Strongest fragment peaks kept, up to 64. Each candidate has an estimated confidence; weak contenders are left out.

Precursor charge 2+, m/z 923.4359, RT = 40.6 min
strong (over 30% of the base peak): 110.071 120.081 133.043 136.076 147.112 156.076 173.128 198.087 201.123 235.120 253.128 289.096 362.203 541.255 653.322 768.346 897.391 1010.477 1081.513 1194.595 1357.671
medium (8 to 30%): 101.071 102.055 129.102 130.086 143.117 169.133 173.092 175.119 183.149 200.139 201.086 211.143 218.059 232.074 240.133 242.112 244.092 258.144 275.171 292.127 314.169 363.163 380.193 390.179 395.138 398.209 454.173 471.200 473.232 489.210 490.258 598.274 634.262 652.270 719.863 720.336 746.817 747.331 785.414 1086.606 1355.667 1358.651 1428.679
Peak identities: 101.071 imm Q | 102.055 imm E | 129.102 y1-H2O | 130.086 y1-NH3 | 133.043 imm C(cam) | 136.076 imm Y | 147.112 y1 | 173.128 a2 | 200.139 y2-H2O | 201.123 b2 | 218.059 int. GC[Carbamidomethyl] | 232.074 int. C[Carbamidomethyl]A | 240.133 b3-H2O | 258.144 b3 | 289.096 int. GC[Carbamidomethyl]A | 292.127 int. YQ | 314.169 int. ALE | 362.203 y4 | 395.138 int. C[Carbamidomethyl]AY | 471.200 b5-H2O | 473.232 y5-NH3 | 489.210 b5 | 490.258 y5 | 541.255 y10++ | 634.262 b6-H2O | 652.270 b6 | 653.322 y6 | 768.346 y7 | 897.391 y8 | 1010.477 y9 | 1081.513 y10 | 1194.595 y11 | 1357.671 y12 | 1428.679 y13
Interpretation: SLGC[Carbamidomethyl]AYLALEDYQGSAK (99%)
PTMs: carbamidomethylation on C4 | Chemical formula: C80H124N20O28S | Theoretical neutral mass: 1844.8615 Da | Precursor error: -2.3 ppm | Bond coverage: 13 of 16 | Source protein: Tetratricopeptide repeat protein 27 (TTC27, Q6P3X3) | Residues: 566-582 | Organism: Homo sapiens | Measured neutral mass: 1844.857 Da | Residues the ladder does not order: S1-L2, G14-A16

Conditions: Sample origin: Homo sapiens. Experimental condition: run type: fraction series; strain: MHCC97H; material: cells; health: hepatocellular carcinoma; method: Q Exactive, data-dependent LC-MS/MS. Fragmentation type: HCD.